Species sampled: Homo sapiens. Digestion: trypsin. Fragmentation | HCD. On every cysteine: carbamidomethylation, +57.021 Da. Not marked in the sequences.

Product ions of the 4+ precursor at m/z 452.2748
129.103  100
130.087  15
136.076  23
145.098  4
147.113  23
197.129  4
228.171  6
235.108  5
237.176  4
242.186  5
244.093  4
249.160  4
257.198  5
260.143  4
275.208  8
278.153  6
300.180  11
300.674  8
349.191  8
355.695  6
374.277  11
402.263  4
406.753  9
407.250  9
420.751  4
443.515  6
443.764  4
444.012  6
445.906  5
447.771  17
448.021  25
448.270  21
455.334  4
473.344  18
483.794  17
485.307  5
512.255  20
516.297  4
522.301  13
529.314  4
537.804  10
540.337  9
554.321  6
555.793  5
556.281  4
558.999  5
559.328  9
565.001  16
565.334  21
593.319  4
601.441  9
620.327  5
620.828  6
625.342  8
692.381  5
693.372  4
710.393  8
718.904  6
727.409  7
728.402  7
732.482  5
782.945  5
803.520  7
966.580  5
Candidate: LKKNDQIYAMKVVKK [confident, 99%]
PTMs: none
Chemical formula: C82H144N22O21S
Precursor mass error: +5.7 ppm
Matched intensity: 71%
Backbone bonds with an ion: 13 of 14
Protein match: Protein kinase C zeta type (PRKCZ, Q05513)
Neutral mass: 1805.070 Da
Order not shown by the fragments: N4-D5
Peak identities: 147.113: y1, 275.208: y2, 374.277: y3, 473.344: y4, 237.176: y4 2+, 601.441: y5, 732.482: y6, 803.520: y7, 402.263: y7 2+, 966.580: y8, 483.794: y8 2+, 540.337: y9 2+, 718.904: y12 2+, 782.945: y13 2+, 522.301: y13 3+, 565.001: y14 3+, 242.186: b2, 300.180: b5 2+, 727.409: b6, 420.751: b7 2+, 537.804: b9 2+, 129.103: y1-H2O, 130.087: y1-NH3, 257.198: y2-H2O, 455.334: y4-H2O, 355.695: b6-NH3 2+, 447.771: p-H2O 4+, 448.021: p-NH3 4+, 228.171: KV internal, 235.108: YA internal, 244.093: DQ internal, 260.143: MK internal, 136.076: imm. Y, 448.270: p-NH3 4+ isotope, 565.334: y14 3+ isotope